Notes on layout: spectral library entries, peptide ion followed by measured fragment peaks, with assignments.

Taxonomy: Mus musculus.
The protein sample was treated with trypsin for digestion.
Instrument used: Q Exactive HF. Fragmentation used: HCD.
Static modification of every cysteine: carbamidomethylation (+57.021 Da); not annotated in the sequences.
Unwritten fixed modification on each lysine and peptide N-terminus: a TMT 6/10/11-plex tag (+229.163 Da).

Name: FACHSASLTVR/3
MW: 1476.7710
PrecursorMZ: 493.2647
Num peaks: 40
120.081 14 immonium F
133.043 23 immonium C(cam)
134.993 14
158.092 19 y(1)-NH3
159.077 12 internal-SA
173.129 33 internal-SL-CO
175.119 67 y(1)
179.093 13
201.124 27 internal-SL
213.099 11
228.098 11 internal-SAS-H2O
230.170 61 intact tag
246.109 13 internal-SAS
248.181 93
257.161 21 y(2)-NH3
284.161 17 internal-SLT-H2O
290.183 10
301.427 17
302.171 11 internal-SLT
306.168 12
349.243 21 a(1)
355.198 12
358.208 14 y(3)-NH3
359.189 25
373.187 10 b(4)++
375.235 12 y(3)
377.238 73 b(1)
420.281 26 a(2)
429.219 10
448.276 97 b(2)
465.303 23
517.298 34
575.352 40 y(5)
580.312 75 a(3)
608.307 100 b(3)
646.388 43 y(6)
674.395 11
715.410 10 y(7)-H2O
733.421 50 y(7)
765.342 13
Match confidence: 99%

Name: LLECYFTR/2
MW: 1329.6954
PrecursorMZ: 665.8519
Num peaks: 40
120.081 44 immonium F
133.043 22 immonium C(cam)
136.076 44 immonium Y
156.102 8
158.092 18 y(1)-NH3
175.119 35 y(1)
188.160 8
230.170 100 intact tag
230.176 6
248.181 60
248.187 5
259.140 15 y(2)-NH3
290.080 6 internal-EC
296.106 13 internal-CY-CO
301.422 12
301.432 5
315.259 22 a(1)
323.909 9
324.101 8 internal-CY
343.254 23 b(1)
376.275 15
403.164 14 internal-LEC
406.208 10 y(3)-NH3
430.816 21
456.338 26 b(2)
489.359 5
490.819 5
491.820 13
585.381 32 b(3)
654.402 11
714.385 7
717.418 14 a(4)
745.412 32 b(4)
746.329 15 y(5)
908.471 8 b(5)
988.455 13 y(7)
1101.541 7
1172.577 14
1173.575 19
1175.587 14
Match confidence: 90%

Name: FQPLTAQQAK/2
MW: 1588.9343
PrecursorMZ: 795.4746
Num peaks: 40
120.081 4 immonium F
149.384 2
173.150 2
175.119 3
176.160 5
183.149 4
186.153 3
188.160 8
213.764 11
213.770 39
221.129 3
230.170 100 intact tag
230.177 7
248.181 21
256.796 2
268.165 3
301.420 6
301.430 11
312.192 5 internal-PLT
349.243 21 a(1)
376.275 25 y(1)
377.238 44 b(1)
394.265 9
405.214 3
447.313 14 y(2)
477.302 17 a(2)
505.297 55 b(2)
511.287 3 internal-PLTAQ
575.372 11 y(3)
703.430 10 y(4)
715.434 9 b(4)
757.302 3
774.469 5 y(5)
816.481 4 b(5)
875.515 9 y(6)
887.514 4 b(6)
1015.579 4 b(7)
1085.650 12 y(8)
1398.248 3
1418.802 4
Match confidence: 99%

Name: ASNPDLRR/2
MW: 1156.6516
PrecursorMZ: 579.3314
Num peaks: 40
157.108 6 y(1)-H2O
158.092 11 y(1)-NH3
175.119 100 y(1)
188.160 6
213.087 7 internal-PD
213.318 7
230.170 39 intact tag
248.181 9
253.166 12
254.161 4
270.192 6 internal-LR
273.212 12 a(1)
288.203 38
301.207 18 b(1)
301.426 3
360.244 6 a(2)
384.272 18
388.239 15 b(2)
402.282 5
405.266 3
427.278 15 y(3)-NH3
444.304 15 y(3)
465.246 5
474.287 10 a(3)
482.272 4 internal-PDLR
501.283 8
502.282 36 b(3)
549.317 5
570.819 6 p-NH3++
599.335 5 b(4)
642.377 8
714.362 58 b(5)
826.421 4
827.450 4 b(6)
843.431 5
844.473 6
939.500 3
940.500 5
982.512 5
983.499 4
Match confidence: 99%